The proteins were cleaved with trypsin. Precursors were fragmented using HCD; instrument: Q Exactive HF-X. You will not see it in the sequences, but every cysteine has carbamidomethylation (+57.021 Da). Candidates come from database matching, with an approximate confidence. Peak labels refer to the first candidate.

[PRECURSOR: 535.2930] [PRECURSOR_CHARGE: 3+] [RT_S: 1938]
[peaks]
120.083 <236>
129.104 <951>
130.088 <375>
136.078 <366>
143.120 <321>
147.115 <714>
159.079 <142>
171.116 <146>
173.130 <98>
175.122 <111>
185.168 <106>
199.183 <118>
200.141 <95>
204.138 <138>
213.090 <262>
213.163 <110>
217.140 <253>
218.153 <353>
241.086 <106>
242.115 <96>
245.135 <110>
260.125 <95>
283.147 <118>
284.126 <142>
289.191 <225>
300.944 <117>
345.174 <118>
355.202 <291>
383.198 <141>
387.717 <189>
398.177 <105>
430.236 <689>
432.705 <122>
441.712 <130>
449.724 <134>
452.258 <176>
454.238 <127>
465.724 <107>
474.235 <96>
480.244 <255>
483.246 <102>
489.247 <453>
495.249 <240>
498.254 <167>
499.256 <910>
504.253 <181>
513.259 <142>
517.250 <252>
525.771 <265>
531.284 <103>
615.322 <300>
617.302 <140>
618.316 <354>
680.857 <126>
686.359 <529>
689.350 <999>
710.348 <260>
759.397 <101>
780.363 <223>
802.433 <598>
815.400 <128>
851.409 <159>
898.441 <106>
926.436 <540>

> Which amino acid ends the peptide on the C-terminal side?
Lysine, i.e. K.

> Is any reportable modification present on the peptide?
Yes, it is modified: oxidation on M5.

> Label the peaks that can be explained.
147.12 = y1; 430.24 = y4; 531.28 = y5; 618.32 = y6; 689.35 = y7; 802.43 = y8; 345.17 = b6^2; 129.10 = y1-H2O; 130.09 = y1-NH3; 242.12 = internal AST-H2O; 260.13 = internal AST; 284.13 = internal PGE

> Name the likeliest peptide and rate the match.
LKGNM(+15.99)EIIASTPGEK
Assignment confidence: 99%

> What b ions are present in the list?
b6.

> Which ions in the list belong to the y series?
y1, y4, y5, y6, y7 and y8.